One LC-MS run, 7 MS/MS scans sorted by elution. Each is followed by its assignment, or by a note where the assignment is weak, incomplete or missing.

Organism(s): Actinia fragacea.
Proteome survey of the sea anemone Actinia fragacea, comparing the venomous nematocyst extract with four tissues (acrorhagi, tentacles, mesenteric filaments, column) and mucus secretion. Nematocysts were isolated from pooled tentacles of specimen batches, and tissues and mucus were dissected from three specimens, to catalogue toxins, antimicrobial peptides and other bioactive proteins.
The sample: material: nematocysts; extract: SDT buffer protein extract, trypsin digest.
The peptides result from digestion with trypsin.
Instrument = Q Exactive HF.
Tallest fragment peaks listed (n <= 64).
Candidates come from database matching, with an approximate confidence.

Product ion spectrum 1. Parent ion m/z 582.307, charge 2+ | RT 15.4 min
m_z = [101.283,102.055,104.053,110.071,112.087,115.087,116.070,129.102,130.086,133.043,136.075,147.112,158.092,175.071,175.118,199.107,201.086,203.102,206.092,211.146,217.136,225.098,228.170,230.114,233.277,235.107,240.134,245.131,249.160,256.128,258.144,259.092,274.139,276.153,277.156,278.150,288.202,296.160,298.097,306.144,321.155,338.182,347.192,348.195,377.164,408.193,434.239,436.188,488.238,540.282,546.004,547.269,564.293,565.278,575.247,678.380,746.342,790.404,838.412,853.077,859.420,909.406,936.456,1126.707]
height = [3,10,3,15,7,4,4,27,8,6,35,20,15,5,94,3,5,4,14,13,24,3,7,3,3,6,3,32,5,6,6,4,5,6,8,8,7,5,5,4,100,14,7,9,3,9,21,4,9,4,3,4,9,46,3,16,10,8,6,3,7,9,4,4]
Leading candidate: none found
Observed mass: 1162.599 Da

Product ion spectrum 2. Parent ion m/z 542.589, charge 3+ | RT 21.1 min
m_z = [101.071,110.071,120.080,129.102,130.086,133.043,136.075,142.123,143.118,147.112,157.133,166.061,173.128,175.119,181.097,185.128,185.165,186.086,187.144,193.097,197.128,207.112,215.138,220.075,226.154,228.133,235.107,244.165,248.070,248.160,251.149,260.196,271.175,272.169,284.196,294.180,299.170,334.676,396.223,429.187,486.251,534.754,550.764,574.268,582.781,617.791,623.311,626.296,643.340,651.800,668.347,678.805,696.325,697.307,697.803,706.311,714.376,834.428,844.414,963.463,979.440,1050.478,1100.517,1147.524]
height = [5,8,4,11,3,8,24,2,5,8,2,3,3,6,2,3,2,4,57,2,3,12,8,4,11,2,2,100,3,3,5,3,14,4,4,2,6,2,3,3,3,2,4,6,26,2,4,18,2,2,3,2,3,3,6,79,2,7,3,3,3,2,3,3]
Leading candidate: TIC[Carbamidomethyl]SPAGC[Carbamidomethyl]RPTYSR (prob. 90%)
Modified residues: carbamidomethylation on C3 and carbamidomethylation on C8
Calculated monoisotopic mass: 1624.7450 Da
Intensity explained: 48%
Observed mass: 1624.745 Da
Order not shown by the fragments: T1-I2, P5-R9, P10-S13
Fragment ions: 133.043 (imm C(cam)), 136.075 (imm Y), 175.119 (y1), 187.144 (a2), 197.128 (b2-H2O), 215.138 (b2), 220.075 (internal C[Carbamidomethyl]S-CO), 248.070 (internal C[Carbamidomethyl]S), 574.268 (y10-NH3^2), 582.781 (y10^2), 623.311 (y5), 626.296 (y11^2), 697.307 (y12-H2O^2), 697.803 (y12-NH3^2), 706.311 (y12^2), 979.440 (y8-NH3), 1050.478 (y9-NH3), 1147.524 (y10-NH3)

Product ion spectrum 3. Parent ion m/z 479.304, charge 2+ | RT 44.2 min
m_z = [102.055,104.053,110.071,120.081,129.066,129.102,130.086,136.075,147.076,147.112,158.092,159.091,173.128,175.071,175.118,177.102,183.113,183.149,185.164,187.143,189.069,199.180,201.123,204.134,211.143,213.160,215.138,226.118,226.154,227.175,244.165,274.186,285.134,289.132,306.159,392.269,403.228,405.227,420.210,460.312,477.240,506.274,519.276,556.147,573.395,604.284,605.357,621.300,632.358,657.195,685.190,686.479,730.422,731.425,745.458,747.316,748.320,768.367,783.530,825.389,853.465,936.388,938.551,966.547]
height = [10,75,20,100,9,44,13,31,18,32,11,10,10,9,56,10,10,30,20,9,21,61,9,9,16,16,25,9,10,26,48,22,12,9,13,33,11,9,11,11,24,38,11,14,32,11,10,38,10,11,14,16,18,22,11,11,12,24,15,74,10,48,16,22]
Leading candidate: LLVIVTDGK (prob. 90%)
Modified residues: none
Calculated monoisotopic mass: 956.5906 Da
Intensity explained: 17%
Observed mass: 956.593 Da
Order not shown by the fragments: T6-D7
Fragment ions: 129.102 (y1-H2O), 130.086 (y1-NH3), 147.112 (y1), 199.180 (a2), 204.134 (y2), 227.175 (b2), 420.210 (y4), 519.276 (y5), 632.358 (y6), 731.425 (y7)
Probably mixed in: MGFDTVMR (2+), giving 175.118 (y1), 189.069 (b2), 306.159 (y2), 405.227 (y3), 506.274 (y4), 621.300 (y5), 768.367 (y6), 825.389 (y7)

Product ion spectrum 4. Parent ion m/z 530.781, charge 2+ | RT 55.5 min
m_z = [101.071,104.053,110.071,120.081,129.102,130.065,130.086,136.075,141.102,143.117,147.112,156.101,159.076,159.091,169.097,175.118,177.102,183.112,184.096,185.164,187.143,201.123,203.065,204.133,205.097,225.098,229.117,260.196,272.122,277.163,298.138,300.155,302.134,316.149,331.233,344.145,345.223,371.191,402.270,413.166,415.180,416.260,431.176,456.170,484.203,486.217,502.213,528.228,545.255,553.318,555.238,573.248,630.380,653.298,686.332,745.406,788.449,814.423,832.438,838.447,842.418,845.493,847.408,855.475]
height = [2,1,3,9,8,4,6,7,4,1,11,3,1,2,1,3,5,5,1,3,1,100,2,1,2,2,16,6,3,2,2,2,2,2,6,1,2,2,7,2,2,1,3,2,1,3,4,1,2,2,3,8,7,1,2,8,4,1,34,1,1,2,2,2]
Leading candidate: VESEQLDIK (prob. 85%)
Modified residues: none
Calculated monoisotopic mass: 1059.5448 Da
Intensity explained: 62%
Observed mass: 1059.547 Da
Order not shown by the fragments: V1-E2, E4-Q5
Fragment ions: 101.071 (imm Q), 129.102 (y1-H2O), 130.086 (y1-NH3), 147.112 (y1), 201.123 (a2), 229.117 (b2), 260.196 (y2), 298.138 (b3-H2O), 316.149 (b3), 371.191 (internal EQL), 486.217 (internal EQLD), 545.255 (a5), 555.238 (b5-H2O), 573.248 (b5), 686.332 (b6), 745.406 (y6), 814.423 (y7-H2O), 832.438 (y7)

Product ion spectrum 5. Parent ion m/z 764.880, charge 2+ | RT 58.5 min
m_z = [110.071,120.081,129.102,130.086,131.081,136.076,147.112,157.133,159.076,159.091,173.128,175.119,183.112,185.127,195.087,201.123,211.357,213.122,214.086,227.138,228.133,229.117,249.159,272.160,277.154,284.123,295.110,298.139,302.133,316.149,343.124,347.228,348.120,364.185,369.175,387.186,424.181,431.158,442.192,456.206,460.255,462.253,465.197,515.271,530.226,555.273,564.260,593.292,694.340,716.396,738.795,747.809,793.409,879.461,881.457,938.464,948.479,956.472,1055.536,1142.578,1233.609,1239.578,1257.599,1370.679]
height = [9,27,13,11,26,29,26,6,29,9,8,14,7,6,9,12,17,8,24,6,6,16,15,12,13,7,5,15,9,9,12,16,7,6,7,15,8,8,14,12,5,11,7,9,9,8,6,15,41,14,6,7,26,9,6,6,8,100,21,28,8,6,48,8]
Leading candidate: unassigned
Observed mass: 1527.745 Da

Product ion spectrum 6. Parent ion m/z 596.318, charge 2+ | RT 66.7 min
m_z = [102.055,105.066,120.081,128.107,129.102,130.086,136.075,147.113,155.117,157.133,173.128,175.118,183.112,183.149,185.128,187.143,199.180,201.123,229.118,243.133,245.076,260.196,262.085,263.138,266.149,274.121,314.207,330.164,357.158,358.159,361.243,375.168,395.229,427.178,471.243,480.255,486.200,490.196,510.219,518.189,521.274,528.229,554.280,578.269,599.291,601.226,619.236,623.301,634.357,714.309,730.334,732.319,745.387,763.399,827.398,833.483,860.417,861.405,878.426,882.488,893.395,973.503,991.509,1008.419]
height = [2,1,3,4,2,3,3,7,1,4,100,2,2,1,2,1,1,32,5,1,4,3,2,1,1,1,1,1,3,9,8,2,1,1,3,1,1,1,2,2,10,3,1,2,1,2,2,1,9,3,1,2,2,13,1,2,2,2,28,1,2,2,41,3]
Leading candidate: LSLDELQAFR (prob. 80%)
Observed mass: 1190.621 Da
Fragment ions: 102.055 (imm E), 120.081 (imm F), 173.128 (a2), 175.118 (y1), 183.112 (b2-H2O), 201.123 (b2), 229.118 (internal LD), 243.133 (internal EL), 314.207 (b3), 358.159 (internal LDE), 521.274 (y4), 634.357 (y5), 745.387 (y6-H2O), 763.399 (y6), 860.417 (y7-H2O), 861.405 (y7-NH3), 878.426 (y7), 973.503 (y8-H2O), 991.509 (y8)

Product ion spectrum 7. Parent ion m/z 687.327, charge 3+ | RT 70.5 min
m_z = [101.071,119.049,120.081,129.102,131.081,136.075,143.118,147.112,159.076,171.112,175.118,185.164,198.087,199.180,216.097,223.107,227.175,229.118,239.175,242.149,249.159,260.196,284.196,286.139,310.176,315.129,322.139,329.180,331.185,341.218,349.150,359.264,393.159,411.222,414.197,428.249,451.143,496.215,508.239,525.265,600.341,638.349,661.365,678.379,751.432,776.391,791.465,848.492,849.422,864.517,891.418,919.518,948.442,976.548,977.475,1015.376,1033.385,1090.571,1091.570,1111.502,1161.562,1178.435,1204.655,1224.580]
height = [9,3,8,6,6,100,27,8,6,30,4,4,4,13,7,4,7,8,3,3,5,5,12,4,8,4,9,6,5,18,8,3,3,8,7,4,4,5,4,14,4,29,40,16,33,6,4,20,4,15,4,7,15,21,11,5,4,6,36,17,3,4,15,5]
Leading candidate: YGQFYDGDSYIILNTYK (prob. 99%)
Modified residues: none
Calculated monoisotopic mass: 2058.9575 Da
Intensity explained: 41%
Observed mass: 2058.959 Da
Order not shown by the fragments: Y1-Q3, Y5-S9
Fragment ions: 101.071 (imm Q), 120.081 (imm F), 129.102 (y1-H2O), 136.075 (imm Y), 147.112 (y1), 310.176 (y2), 329.180 (internal LNT), 341.218 (internal ILN), 349.150 (b3), 411.222 (y3), 451.143 (internal YDGD), 496.215 (b4), 508.239 (y4-NH3), 525.265 (y4), 638.349 (y5), 751.432 (y6), 864.517 (y7), 1015.376 (b9-H2O), 1033.385 (b9), 1178.435 (b10-H2O)